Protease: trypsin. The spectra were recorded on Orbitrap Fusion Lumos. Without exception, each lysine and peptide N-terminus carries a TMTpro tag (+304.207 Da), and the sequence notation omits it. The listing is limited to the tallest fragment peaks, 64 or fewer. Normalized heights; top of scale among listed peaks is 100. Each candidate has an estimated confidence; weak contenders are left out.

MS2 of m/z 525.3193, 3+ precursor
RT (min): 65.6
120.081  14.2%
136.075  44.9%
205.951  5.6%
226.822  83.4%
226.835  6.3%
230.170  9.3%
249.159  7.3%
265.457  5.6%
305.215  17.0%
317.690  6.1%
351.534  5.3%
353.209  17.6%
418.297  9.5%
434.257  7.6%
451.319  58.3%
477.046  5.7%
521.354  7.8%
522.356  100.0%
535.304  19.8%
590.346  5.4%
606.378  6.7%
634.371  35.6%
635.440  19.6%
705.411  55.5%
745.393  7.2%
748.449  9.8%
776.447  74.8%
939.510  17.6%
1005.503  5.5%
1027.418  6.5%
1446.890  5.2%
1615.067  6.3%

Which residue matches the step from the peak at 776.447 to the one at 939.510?
Gap: 163.063 | Match: tyrosine (Y) | Residue mass: 163.063

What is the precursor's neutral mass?
Mass (neutral) 1572.936 Da, computed as (m/z − 1.00728) × 3.

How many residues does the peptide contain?
The peptide has 9 residues.

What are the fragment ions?
| m/z | ion |
|---|---|
| 451.319 | y1 +K |
| 522.356 | y2 +A |
| 635.440 | y3 +I |
| 434.257 | b1 +Q[Deamidated] |
| 535.304 | b2 +T |
| 634.371 | b3 +V |
| 705.411 | b4 +A |
| 776.447 | b5 +A |
| 939.510 | b6 +Y |
| 606.378 | a3 |
| 748.449 | a5 |
| 136.075 | imm(Y) |
| 305.215 | intact tag |

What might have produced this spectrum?
Q[Deamidated]TVAAYIAK
Confidence: confident
Not ruled out: none found

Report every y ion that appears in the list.
y1, y2 and y3.